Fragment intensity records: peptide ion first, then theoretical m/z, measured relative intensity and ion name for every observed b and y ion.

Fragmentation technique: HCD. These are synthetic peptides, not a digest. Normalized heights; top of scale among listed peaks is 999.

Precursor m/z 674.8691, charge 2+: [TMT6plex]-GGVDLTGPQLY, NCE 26
182.081, 50 y1
295.165, 130 y2
443.282, 30 b3
520.277, 100 y4
558.308, 130 b4
577.298, 60 y5
671.393, 320 b5
678.346, 30 y6
772.440, 839 b6
829.462, 999 b7
1054.573, 529 b9
1167.657, 30 b10

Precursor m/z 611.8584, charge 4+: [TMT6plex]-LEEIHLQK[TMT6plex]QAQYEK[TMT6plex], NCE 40
343.254, 80 b1
376.276, 260 y1
426.245, 360 b5++
472.297, 230 b2
482.787, 60 b6++
483.966, 100 b8+++
505.318, 220 y2
526.652, 100 b9+++
546.816, 60 b7++
550.331, 60 b10+++
577.670, 30 y10+++
593.017, 40 b11+++
601.339, 999 b3
647.372, 10 b12+++
668.382, 320 y3
676.901, 140 y7++
714.424, 839 b4
725.445, 30 b8++
740.930, 200 y8++
789.474, 70 b9++
796.440, 150 y4
797.472, 250 y9++
824.993, 20 b10++
851.482, 130 b5
866.001, 40 y10++
867.477, 140 y5
889.022, 20 b11++
964.567, 30 b6
995.536, 70 y6
1092.625, 20 b7

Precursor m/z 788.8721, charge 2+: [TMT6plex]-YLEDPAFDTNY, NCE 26
182.081, 30 y1
296.124, 110 y2
393.234, 30 b1
397.172, 50 y3
506.318, 30 b2
512.199, 20 y4
635.360, 100 b3
659.267, 10 y5
750.387, 689 b4
827.357, 30 y7
847.440, 50 b5
918.477, 999 b6
1065.545, 420 b7
1180.572, 320 b8
1281.620, 170 b9
1395.663, 30 b10

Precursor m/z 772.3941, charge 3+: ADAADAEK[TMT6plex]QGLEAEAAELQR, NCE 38
175.119, 420 y1
187.071, 699 b2
258.108, 999 b3
303.178, 70 y2
329.146, 170 b4
416.262, 270 y3
444.173, 110 b5
515.210, 30 b6
545.304, 130 y4
593.807, 60 y11++
616.341, 210 y5
650.341, 30 b11++
687.378, 440 y6
816.421, 290 y7
836.465, 190 y13++
887.458, 490 y8
900.986, 120 y14++
936.505, 140 y15++
994.018, 80 y16++
1001.510, 50 b8
1016.501, 380 y9
1029.537, 50 y17++
1129.569, 80 b9
1186.590, 230 b10
1314.665, 40 y12

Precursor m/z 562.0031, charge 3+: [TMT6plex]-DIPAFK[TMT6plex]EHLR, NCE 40
175.119, 909 y1
288.203, 130 y2
345.197, 999 b1
425.262, 320 y3
458.281, 609 b2
554.305, 60 y4
555.334, 50 b3
565.338, 60 y7++
565.852, 360 b6++
613.864, 709 y8++
626.371, 200 b4
630.374, 779 b7++
670.406, 460 y9++
698.903, 320 b8++
755.445, 220 b9++
773.440, 50 b5
1129.668, 60 y7
1226.721, 80 y8

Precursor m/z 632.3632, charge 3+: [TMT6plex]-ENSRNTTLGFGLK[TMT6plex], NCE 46
358.698, 140 b4++
359.213, 410 b1
376.276, 999 y1
466.243, 40 b6++
473.256, 330 b2
489.360, 250 y2
516.767, 80 b7++
546.381, 609 y3
560.288, 260 b3
573.309, 80 b8++
601.820, 200 b9++
675.354, 90 b10++
693.450, 170 y4
703.865, 80 b11++
716.389, 80 b4
750.471, 440 y5
768.938, 50 y12++
863.555, 100 y6
964.603, 80 y7
1032.527, 40 b7
1202.633, 50 b9

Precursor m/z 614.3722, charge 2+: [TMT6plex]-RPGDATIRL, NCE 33
288.203, 40 y2
328.190, 50 b4++
386.271, 649 b1
401.287, 30 y3
414.232, 20 b6++
470.774, 40 b7++
502.335, 10 y4
548.825, 689 b8++
573.372, 999 y5
655.372, 819 b4
688.399, 10 y6
827.457, 10 b6
842.473, 420 y8
940.541, 30 b7

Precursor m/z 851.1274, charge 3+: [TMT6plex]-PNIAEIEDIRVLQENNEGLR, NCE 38
175.119, 170 y1
345.224, 110 y3
441.266, 60 b2
474.267, 10 y4
554.350, 70 b3
625.387, 70 b4
664.357, 20 y11++
690.888, 30 b10++
702.353, 60 y6
720.900, 999 y12++
754.430, 140 b5
778.413, 30 y13++
796.964, 20 b12++
831.396, 50 y7
860.993, 20 b13++
867.514, 50 b6
899.476, 30 y15++
925.515, 20 b14++
959.454, 50 y8
982.536, 10 b15++
996.556, 50 b7
999.516, 30 y17++
1056.058, 10 y18++
1072.538, 50 y9
1104.079, 20 b17++
1111.583, 230 b8
1113.080, 10 y19++
1132.590, 20 b18++
1171.607, 50 y10
1189.132, 30 b19++
1440.792, 10 y12

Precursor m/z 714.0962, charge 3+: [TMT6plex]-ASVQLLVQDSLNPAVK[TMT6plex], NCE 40
301.207, 70 b1
322.221, 80 y4++
376.276, 679 y1
388.239, 120 b2
475.344, 380 y2
487.308, 300 b3
546.381, 260 y3
615.366, 919 b4
643.434, 839 y4
728.450, 999 b5
757.477, 180 y5
841.534, 609 b6
870.561, 20 y6
940.603, 220 b7
957.593, 30 y7
1068.661, 20 b8
1072.620, 20 y8
1183.688, 40 b9
1270.720, 10 b10

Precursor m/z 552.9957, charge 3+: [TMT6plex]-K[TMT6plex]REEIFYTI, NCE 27
132.102, 362 y1
233.150, 575 y2
396.213, 25 y3
436.790, 12 b3++
501.311, 62 b4++
557.853, 100 b5++
631.387, 512 b6++
712.919, 999 b7++
763.443, 662 b8++

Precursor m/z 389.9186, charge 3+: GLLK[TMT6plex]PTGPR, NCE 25
171.113, 120 b2
175.119, 40 y1
264.150, 330 y5++
284.197, 60 b3
321.231, 40 b4++
329.193, 60 y3
369.757, 30 b5++
420.281, 90 b6++
430.241, 130 y4
442.779, 160 y6++
527.294, 999 y5
641.455, 160 b4